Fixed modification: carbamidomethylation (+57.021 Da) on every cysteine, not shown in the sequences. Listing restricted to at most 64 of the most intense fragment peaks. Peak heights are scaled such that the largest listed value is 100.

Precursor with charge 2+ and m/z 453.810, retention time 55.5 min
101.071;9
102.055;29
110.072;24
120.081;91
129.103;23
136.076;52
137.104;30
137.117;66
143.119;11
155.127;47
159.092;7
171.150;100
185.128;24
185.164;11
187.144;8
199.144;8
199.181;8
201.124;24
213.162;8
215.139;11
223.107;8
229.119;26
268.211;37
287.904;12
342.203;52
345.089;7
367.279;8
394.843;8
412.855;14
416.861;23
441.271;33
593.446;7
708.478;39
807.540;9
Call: VVDLLVIK[+8.0142]
P(correct): 99%
Modified residues: a heavy SILAC label on K8
Formula: C37[13C]6H79N7[15N]2O11
Monoisotopic mass: 905.6041 Da
Bond coverage: 6 of 7
Neutral mass: 905.605 Da
Fragment matches:
101.071;9 n/a
102.055;29 n/a
110.072;24 n/a
120.081;91 n/a
129.103;23 n/a
136.076;52 n/a
137.104;30 n/a
137.117;66 y1-H2O
143.119;11 n/a
155.127;47 y1
159.092;7 n/a
171.150;100 a2
185.128;24 n/a
185.164;11 n/a
187.144;8 n/a
199.144;8 b2
199.181;8 n/a
201.124;24 n/a
213.162;8 n/a
215.139;11 n/a
223.107;8 n/a
229.119;26 n/a
268.211;37 y2
287.904;12 n/a
342.203;52 internal-DLL
345.089;7 n/a
367.279;8 y3
394.843;8 n/a
412.855;14 n/a
416.861;23 n/a
441.271;33 internal-VDLL
593.446;7 y5
708.478;39 y6
807.540;9 y7

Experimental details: The study looks for host proteins near annexin A3 (ANXA3) in hepatitis C virus-infected hepatoma cells, using BioID2 proximity labeling with SILAC quantification. ANXA3-BioID2 or BioID2-only cells, HCV-infected or uninfected, were biotin-labeled. Sample conditions: organism: Homo sapiens; hepatitis C virus; strain: Huh7.5; material: cell lysate streptavidin pull-down; extract: biotinylated proteins, streptavidin enrichment, in-gel trypsin digest. Proteolysis: trypsin. MS2 spectra: HCD, acquired on Q Exactive.